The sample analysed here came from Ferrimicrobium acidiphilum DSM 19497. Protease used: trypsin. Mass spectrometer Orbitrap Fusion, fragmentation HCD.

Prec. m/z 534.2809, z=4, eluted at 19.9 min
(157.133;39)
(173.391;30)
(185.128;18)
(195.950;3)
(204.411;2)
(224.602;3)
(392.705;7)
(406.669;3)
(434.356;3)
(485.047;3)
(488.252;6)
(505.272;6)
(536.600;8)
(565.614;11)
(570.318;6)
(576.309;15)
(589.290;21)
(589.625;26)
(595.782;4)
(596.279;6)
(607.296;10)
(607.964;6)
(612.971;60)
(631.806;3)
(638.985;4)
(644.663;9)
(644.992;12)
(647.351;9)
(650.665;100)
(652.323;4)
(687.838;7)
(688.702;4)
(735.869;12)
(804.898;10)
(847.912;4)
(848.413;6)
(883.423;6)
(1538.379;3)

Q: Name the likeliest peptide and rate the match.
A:
1. AIIAASHDTDKINHAASTAAR (confident)

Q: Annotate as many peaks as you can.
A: y19 3+ (650.665), y18 3+ (612.971), a2 (157.133), y17 3+ isotope (589.625), y17 3+ (589.290), b2 (185.128), y6 (576.309), y14 2+ (735.869), y16 3+ (565.614), y7 (647.351), y15 3+ (536.600), y8 2+ (392.705), y17 2+ (883.423), y11 2+ (570.318), y16 2+ isotope (848.413), y5 (505.272), y5-NH3 (488.252), y16 2+ (847.912)

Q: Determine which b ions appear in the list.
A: b2.

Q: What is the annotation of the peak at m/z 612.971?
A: Assignment for m/z 612.971: y18 3+, i.e. the last 18 residues (AASHDTDKINHAASTAAR), charge 3+.

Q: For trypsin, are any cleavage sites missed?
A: 1 left uncut: after K11.

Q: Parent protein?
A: Benzoate--CoA ligase (bclA, A0A0D8FXU4), residues 123 to 143.